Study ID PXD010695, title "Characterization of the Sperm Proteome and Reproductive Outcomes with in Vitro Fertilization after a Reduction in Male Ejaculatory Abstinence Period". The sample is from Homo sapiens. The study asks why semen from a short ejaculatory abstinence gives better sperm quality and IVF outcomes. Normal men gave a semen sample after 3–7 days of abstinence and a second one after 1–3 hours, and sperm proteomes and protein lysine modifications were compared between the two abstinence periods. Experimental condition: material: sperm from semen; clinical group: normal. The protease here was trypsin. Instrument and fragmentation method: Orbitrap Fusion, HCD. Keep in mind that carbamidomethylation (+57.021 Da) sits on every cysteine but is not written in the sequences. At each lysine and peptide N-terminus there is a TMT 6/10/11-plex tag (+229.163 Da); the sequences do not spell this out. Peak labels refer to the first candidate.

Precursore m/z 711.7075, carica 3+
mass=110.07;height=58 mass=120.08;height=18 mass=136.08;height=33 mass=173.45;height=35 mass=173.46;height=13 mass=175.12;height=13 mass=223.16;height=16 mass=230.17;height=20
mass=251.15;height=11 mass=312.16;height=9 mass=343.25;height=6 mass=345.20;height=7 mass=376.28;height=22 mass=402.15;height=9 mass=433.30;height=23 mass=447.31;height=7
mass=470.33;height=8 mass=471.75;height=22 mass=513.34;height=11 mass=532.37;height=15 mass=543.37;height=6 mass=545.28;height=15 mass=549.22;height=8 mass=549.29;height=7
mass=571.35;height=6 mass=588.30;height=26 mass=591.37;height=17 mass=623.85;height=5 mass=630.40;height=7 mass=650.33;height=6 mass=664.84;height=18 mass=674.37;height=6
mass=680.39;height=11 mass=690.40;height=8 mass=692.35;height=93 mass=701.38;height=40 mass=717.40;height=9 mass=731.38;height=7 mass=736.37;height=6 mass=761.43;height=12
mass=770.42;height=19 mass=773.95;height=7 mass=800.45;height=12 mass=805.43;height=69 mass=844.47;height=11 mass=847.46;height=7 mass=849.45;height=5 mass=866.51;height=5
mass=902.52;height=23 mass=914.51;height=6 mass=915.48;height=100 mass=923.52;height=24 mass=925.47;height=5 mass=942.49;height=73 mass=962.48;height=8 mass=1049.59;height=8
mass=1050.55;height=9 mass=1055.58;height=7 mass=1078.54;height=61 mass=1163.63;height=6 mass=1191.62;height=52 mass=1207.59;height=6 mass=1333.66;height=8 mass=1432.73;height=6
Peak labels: y(1)+ (175.12), y(5)+ (545.28), y(6)+ (692.35), y(7)+ (805.43), y(8)+ (942.49), y(8)++ (471.75), y(9)+ (1055.58), y(11)+ (1333.66), y(12)+ (1432.73), b(1)+ (345.20), b(3)+ (588.30), b(4)+ (701.38), b(5)+ (800.45), b(6)+ (915.48), b(7)+ (1078.54), b(8)+ (1191.62), b(9)++ (664.84), y(8)-NH3+ (925.47), a(8)+ (1163.63), int. IH-CO (223.16), int. IH (251.15), imm H (110.07), imm F (120.08), imm Y (136.08), tag ion (230.17)
Candidate: DGWIVDYIHIFGQGQR, near certain, 99%
Modifications: only the fixed ones
Precursor mass error: +0.0 ppm
Explained intensity: 65%
Bond coverage: 11 of 15
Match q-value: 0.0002
Protein's organism: Homo sapiens
Observed mass: 2132.101 Da